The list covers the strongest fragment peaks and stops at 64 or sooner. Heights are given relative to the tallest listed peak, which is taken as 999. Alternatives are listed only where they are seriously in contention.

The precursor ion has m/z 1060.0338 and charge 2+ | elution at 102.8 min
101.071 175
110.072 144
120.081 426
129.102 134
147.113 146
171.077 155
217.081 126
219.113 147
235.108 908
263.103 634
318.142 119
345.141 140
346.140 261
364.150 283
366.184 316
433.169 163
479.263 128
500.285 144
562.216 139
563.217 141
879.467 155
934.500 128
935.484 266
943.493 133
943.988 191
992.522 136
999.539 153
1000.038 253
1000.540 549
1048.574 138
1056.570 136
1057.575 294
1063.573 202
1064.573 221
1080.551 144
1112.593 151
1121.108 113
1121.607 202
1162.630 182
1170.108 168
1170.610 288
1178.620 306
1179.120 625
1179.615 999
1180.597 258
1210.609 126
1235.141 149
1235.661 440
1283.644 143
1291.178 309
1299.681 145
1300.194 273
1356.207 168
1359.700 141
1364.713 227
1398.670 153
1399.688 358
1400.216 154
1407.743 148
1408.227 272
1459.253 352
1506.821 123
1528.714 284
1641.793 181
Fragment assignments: 147.113 y1, 1210.609 y9, 1398.670 y11, 219.113 b2, 366.184 b3, 479.263 b4, 129.102 y1-H2O, 101.071 immonium Q, 120.081 immonium F
Call: FAFLLESTMNEYIEQRK
Probability: 55%

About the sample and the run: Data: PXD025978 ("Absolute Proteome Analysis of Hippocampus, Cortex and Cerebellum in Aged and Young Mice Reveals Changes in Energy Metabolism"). Sampled organism(s): Mus musculus. Experimental condition: strain: C57BL/10J; extract: SDS lysate, MED FASP LysC and trypsin digest. The protease used was trypsin. Precursors were fragmented using HCD; instrument: Q Exactive HF.